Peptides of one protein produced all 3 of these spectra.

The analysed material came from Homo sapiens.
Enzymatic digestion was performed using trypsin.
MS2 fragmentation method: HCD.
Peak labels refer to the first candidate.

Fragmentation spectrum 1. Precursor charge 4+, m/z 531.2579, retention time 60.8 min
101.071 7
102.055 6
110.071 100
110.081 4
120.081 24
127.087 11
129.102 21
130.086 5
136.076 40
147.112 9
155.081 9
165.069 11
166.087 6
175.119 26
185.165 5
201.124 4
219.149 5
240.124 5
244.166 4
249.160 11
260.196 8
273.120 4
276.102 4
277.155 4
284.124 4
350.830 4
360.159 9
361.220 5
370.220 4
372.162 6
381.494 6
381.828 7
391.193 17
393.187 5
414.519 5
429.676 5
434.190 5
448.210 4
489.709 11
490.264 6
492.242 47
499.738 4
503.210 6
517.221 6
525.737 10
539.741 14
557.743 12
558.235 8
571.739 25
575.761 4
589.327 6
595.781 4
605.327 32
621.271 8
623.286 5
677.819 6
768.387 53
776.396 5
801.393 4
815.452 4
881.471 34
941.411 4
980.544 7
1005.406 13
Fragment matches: 175.119 -> y1 +R, 391.193 -> y3 +TD, 492.242 -> y4 +T, 605.327 -> y5 +L, 768.387 -> y6 +Y, 881.471 -> y7 +L, 980.544 -> y8 +V, 776.396 -> y13++, 276.102 -> b2 +M[Oxidation]Q, 429.676 -> b8++, 1005.406 -> b9 +F, 503.210 -> b9++, 571.739 -> b10++ +H, 381.494 -> b10+++, 621.271 -> b11++ +V, 414.519 -> b11+++, 677.819 -> b12++ +L, 273.120 -> y2-NH3, 941.411 -> b9-CH4SO, 249.160 -> int. LY-CO, 277.155 -> int. LY, 101.071 -> Imm-Q, 102.055 -> Imm-E, 110.071 -> Imm-H, 120.081 -> Imm-F, 136.076 -> Imm-Y, 381.828 -> b10+++ isotope
Ranking: {"M[Oxidation]QASHGETFHVLYLTTDR": "confident"}

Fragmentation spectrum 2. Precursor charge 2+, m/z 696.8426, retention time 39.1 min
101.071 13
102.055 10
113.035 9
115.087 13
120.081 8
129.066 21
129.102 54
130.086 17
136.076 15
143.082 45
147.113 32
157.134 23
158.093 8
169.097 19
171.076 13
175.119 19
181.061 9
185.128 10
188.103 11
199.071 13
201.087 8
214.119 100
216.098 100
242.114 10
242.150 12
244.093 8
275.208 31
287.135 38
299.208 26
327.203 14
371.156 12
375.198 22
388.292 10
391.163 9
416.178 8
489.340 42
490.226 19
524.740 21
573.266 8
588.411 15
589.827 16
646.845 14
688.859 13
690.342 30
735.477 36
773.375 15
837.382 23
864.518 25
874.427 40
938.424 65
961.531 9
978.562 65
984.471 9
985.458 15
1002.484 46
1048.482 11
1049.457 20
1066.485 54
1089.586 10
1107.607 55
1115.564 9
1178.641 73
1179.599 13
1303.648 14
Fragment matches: 175.119 -> y1 +R, 375.198 -> y3 +AE, 490.226 -> y4 +D, 690.342 -> y6 +SL, 837.382 -> y7 +M[Oxidation], 938.424 -> y8 +T, 1066.485 -> y9 +Q, 143.082 -> b2 +AA, 214.119 -> b3 +A, 327.203 -> b4 +I, 158.093 -> y1-NH3, 287.135 -> y2-NH3, 773.375 -> y7-CH4SO, 874.427 -> y8-CH4SO, 1002.484 -> y9-CH4SO, 1048.482 -> y9-H2O, 1049.457 -> y9-NH3, 524.740 -> y9-H2O++, 1115.564 -> y10-CH4SO, 115.087 -> a2, 299.208 -> a4, 101.071 -> Imm-Q, 102.055 -> Imm-E
Ranking: {"AAAIQTM[Oxidation]SLDAER": "confident"}

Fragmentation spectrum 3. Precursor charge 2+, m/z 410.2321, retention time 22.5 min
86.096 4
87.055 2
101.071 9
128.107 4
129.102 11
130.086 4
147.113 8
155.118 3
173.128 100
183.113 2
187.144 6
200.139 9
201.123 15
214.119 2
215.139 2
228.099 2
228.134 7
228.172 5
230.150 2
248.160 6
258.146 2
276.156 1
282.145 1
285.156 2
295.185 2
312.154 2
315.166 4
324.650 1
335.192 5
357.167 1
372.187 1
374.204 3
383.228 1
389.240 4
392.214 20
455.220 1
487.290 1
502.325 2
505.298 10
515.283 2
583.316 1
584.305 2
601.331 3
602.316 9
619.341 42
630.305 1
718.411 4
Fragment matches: 147.113 -> y1 +K, 248.160 -> y2 +T, 335.192 -> y3 +S, 392.214 -> y4 +G, 505.298 -> y5 +I, 619.341 -> y6 +N, 718.411 -> y7 +V, 201.123 -> b2 +TV, 315.166 -> b3 +N, 129.102 -> y1-H2O, 130.086 -> y1-NH3, 230.150 -> y2-H2O, 374.204 -> y4-H2O, 487.290 -> y5-H2O, 601.331 -> y6-H2O, 602.316 -> y6-NH3, 183.113 -> b2-H2O, 173.128 -> a2, 200.139 -> int. NI-CO, 214.119 -> int. VN, 228.134 -> int. NI, 258.146 -> int. IGS, 285.156 -> int. NIG, 372.187 -> int. NIGS, 86.096 -> Imm-L/I, 87.055 -> Imm-N
Ranking: {"TVNIGSTK": "confident"}

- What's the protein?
  Semaphorin-7A (SEMA7A, O75326).

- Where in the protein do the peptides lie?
  TVNIGSTK (110-117), MQASHGETFHVLYLTTDR (416-433), AAAIQTMSLDAER (462-474).

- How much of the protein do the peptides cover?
  39 of 666 residues covered (6%).